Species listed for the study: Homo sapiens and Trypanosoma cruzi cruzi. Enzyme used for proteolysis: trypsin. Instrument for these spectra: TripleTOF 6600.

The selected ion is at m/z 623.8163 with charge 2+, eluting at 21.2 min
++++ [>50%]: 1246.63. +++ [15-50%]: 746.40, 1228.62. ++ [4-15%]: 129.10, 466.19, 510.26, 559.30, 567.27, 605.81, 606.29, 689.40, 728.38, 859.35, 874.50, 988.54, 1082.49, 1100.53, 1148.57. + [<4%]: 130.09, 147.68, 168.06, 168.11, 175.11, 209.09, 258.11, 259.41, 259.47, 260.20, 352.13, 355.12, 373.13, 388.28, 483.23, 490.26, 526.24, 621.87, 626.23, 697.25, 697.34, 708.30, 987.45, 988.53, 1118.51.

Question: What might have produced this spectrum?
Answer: EENKGGEDKLK
Confidence: secure

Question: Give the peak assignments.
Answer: 1246.63: p, 746.40: y7, 988.54: y9, 129.10: y1-H2O, 559.30: y10++, 1100.53: b10, 728.38: y7-H2O, 874.50: y8, 859.35: b8, 1082.49: b10-H2O, 130.09: y1-NH3, 388.28: y3, 260.20: y2, 355.12: b3-H2O, 373.13: b3, 987.45: b9

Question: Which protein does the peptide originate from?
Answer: 14-3-3 protein epsilon (YWHAE, P62258, Homo sapiens), residues 70 to 80.

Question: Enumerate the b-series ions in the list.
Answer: b3, b8, b9 and b10.